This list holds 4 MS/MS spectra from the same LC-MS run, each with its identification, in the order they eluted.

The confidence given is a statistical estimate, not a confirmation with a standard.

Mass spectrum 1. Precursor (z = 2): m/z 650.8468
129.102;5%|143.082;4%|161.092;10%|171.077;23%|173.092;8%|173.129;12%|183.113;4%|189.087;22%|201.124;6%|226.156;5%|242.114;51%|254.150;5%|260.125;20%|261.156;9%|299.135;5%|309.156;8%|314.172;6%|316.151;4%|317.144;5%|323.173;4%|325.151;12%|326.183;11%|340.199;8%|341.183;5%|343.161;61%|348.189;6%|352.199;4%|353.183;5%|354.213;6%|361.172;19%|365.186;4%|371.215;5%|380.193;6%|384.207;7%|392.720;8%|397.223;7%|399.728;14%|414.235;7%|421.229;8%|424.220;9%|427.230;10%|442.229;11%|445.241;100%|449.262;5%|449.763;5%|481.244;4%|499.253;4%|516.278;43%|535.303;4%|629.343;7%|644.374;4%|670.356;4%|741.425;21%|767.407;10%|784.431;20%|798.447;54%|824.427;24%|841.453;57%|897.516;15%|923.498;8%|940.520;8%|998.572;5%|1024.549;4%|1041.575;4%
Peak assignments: 261.156 y3 +GGK, 348.189 y4 +S, 445.241 y5 +P, 516.278 y6 +A, 784.431 y8 +PK[+43.0058], 392.720 y8++, 841.453 y9 +G, 421.229 y9++, 940.520 y10 +V, 1041.575 y11 +T, 189.087 b2 +TS, 260.125 b3 +A, 361.172 b4 +T, 129.102 y1-H2O, 427.230 y5-H2O, 670.356 y7-NH3, 824.427 y9-NH3, 923.498 y10-NH3, 1024.549 y11-NH3, 171.077 b2-H2O, 242.114 b3-H2O, 343.161 b4-H2O, 442.229 b5-H2O, 499.253 b6-H2O, 767.407 b8-H2O, 384.207 b8-H2O++, 161.092 a2, 173.092 internal AT, 173.129 internal TV-CO, 183.113 internal TV-H2O, 201.124 internal TV, 254.150 internal VGP, 299.135 internal PSGG, 326.183 internal GPK[+43.0058], 340.199 internal PK[+43.0058]A, 397.223 internal GPK[+43.0058]A
Leading candidate: TSATVGPK[+43.0058]APSGGK (near certain, 99%)
Protein match: Histone H2AX (H2AX, P16104); Measured neutral mass: 1299.679 Da; Order not shown by the fragments: T1-S2, P7-K8, G12-K14

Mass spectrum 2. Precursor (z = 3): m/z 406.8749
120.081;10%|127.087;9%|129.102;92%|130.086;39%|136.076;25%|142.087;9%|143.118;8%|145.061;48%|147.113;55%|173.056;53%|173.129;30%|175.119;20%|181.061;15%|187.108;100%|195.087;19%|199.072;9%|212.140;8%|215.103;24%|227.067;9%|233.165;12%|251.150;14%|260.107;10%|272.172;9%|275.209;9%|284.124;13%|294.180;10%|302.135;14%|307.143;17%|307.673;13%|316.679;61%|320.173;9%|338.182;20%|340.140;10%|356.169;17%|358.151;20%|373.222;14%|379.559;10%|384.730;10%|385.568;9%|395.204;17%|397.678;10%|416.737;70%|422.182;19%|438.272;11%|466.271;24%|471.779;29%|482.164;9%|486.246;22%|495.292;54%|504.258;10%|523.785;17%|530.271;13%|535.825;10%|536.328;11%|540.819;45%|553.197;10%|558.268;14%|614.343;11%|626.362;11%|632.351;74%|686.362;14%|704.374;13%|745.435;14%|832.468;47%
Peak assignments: 147.113 y1 +K, 275.209 y2 +K, 438.272 y3 +Y, 495.292 y4 +G, 632.351 y5 +H, 316.679 y5++, 745.435 y6 +L, 373.222 y6++, 832.468 y7 +S, 416.737 y7++, 466.271 y8++ +V, 523.785 y9++ +D, 173.056 b1 +[+43.0058]-E, 129.102 y1-H2O, 130.086 y1-NH3, 145.061 a1, 187.108 internal VS, 195.087 internal HG, 215.103 internal DV, 251.150 internal LH, 284.124 internal DVS-H2O, 302.135 internal DVS, 320.173 internal SLH-H2O, 338.182 internal SLH, 358.151 internal HGY, 395.204 internal SLHG, 486.246 internal HGYK, 136.076 imm. Y
Leading candidate: [+43.0058]-EDVSLHGYKK (near certain, 99%)
Protein match: Twinfilin-1 (TWF1, Q12792); Measured neutral mass: 1217.603 Da; Order not shown by the fragments: none

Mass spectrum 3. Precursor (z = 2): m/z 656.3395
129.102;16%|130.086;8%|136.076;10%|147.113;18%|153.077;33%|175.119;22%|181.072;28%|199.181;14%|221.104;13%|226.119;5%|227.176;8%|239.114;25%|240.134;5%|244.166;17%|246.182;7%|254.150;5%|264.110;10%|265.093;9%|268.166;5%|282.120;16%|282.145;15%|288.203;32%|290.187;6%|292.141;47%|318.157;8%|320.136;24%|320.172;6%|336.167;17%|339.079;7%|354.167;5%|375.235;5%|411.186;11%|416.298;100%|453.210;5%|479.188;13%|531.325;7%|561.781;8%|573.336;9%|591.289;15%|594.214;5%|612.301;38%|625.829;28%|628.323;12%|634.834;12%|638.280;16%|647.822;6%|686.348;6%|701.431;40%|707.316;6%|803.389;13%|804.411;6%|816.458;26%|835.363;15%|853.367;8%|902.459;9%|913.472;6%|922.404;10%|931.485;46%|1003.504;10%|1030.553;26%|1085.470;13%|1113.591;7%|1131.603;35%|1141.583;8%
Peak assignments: 147.113 y1 +K, 416.298 y3 +IR, 531.325 y4 +D, 701.431 y6 +GL, 816.458 y7 +D, 931.485 y8 +D, 1030.553 y9 +V, 1131.603 y10 +T, 181.072 b1 +[+43.0058]-H, 282.120 b2 +T, 129.102 y1-H2O, 130.086 y1-NH3, 913.472 y8-H2O, 1113.591 y10-H2O, 264.110 b2-H2O, 153.077 a1, 647.822 parent-NH3++
Leading candidate: [+43.0058]-HTVDDGLDIRK (near certain, 99%)
Protein match: Cullin-associated NEDD8-dissociated protein 1 (CAND1, Q86VP6); Measured neutral mass: 1310.664 Da; Order not shown by the fragments: G6-L7, I9-R10

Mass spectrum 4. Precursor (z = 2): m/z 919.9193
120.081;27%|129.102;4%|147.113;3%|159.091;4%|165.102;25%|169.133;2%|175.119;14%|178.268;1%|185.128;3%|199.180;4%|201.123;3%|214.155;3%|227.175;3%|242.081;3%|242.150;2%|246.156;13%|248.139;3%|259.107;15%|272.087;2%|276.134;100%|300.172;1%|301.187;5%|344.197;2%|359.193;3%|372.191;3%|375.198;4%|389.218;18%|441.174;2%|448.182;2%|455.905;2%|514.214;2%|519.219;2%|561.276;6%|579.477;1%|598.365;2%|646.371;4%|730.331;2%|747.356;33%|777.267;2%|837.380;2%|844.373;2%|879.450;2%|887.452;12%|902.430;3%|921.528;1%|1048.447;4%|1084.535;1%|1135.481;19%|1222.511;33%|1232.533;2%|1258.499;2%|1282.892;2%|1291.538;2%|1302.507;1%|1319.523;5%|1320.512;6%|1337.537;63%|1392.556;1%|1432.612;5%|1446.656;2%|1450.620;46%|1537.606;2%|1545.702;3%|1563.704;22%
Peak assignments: 175.119 y1 +R, 246.156 y2 +A, 375.198 y3 +E, 561.276 y4 +W, 747.356 y5 +W, 1048.447 y8 +EGD, 1135.481 y9 +S, 1222.511 y10 +S, 1337.537 y11 +N[+0.9840], 1450.620 y12 +L, 1563.704 y13 +I, 276.134 b2 +FQ, 389.218 b3 +I, 730.331 y5-NH3, 844.373 y6-H2O, 1319.523 y11-H2O, 1320.512 y11-NH3, 1432.612 y12-H2O, 1545.702 y13-H2O, 837.380 y14-H2O++, 259.107 b2-NH3, 372.191 b3-NH3, 902.430 b8-H2O, 248.139 a2, 199.180 internal IL-CO, 214.155 internal QI-CO, 227.175 internal IL, 242.150 internal QI, 120.081 imm. F, 159.091 imm. W
Leading candidate: FQILN[+0.9840]SSEGDWWEAR (near certain, 99%)
Protein match: Tyrosine-protein kinase Fyn (FYN, P06241); Measured neutral mass: 1837.824 Da; Order not shown by the fragments: F1-Q2, E8-D10

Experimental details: Source species: Homo sapiens. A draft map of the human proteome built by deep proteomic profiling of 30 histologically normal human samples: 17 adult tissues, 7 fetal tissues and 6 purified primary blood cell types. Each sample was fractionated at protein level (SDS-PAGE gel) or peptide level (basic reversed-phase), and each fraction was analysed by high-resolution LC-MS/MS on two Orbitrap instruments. Experimental condition: clinical group: histologically normal; time: adult; material: CD4+ T cells; extract: basic reversed-phase peptide fractionation; method: basic reversed-phase fractionation, LTQ Orbitrap Elite; fraction: 11. For digestion, trypsin was used. Fragmentation: HCD.